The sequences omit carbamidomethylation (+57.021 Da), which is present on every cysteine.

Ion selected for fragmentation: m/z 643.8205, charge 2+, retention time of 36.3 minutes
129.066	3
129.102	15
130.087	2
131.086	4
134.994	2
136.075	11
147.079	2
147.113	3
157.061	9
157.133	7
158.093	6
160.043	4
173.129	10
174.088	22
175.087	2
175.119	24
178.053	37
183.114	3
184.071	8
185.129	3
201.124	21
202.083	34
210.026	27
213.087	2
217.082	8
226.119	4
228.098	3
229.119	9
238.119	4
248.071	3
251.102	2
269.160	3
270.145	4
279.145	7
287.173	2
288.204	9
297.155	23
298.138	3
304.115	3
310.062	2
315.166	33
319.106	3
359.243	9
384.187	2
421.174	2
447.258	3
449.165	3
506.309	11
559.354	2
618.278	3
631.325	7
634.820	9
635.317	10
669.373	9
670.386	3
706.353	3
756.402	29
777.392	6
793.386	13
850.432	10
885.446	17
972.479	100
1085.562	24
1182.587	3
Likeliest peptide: NSISESYFAIR [secure, 99%]
Molecular formula: C57H87N15O19 | Calculated mass: 1285.6303 Da | Mass error: -3.0 ppm | Intensity explained: 68% | Bond coverage: 9 of 10 | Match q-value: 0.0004 | Protein: Uncharacterized protein (DDB_G0291760, Q54E80) | Protein's organism: Dictyostelium discoideum | Neutral mass: 1285.626 Da
Peak assignments: {"y8": 972.479, "b2": 202.083, "b3": 315.166, "y6": 756.402, "y1": 175.119, "y9": 1085.562, "b3-H2O": 297.155, "a2": 174.088, "int. SI": 201.124, "y7": 885.446, "y4": 506.309, "imm. Y": 136.075, "int. SI-CO": 173.129, "p-H2O++ M+1": 635.317, "y5": 669.373, "p-H2O++": 634.820, "y2": 288.204, "y3": 359.243, "int. SE": 217.082, "b2-H2O": 184.071, "int. AI-CO": 157.133, "y1-NH3": 158.093, "int. AI": 185.129, "int. SI-H2O": 183.114, "int. SES": 304.115, "b3-NH3": 298.138, "b6": 618.278, "a3": 287.173, "int. SY": 251.102, "b4-H2O": 384.187}

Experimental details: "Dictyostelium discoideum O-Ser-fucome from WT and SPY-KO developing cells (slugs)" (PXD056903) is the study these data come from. This sample is of Dictyostelium discoideum origin. O-fucosylated proteins of Dictyostelium discoideum slugs were captured by immunoprecipitation with anti-O-Ser-fucose antibodies. Wild-type AX3 was compared with a spy knockout lacking the O-fucosyltransferase, using three biological replicates with three technical replicates each. Conditions of this sample: strain: AX3; genotype: wild type; treatment: immunoprecipitation with anti-O-Ser-fucose antibody; extract: anti-FOS immunoprecipitate. Digest: trypsin. Spectra from Q Exactive Plus, fragmentation method HCD.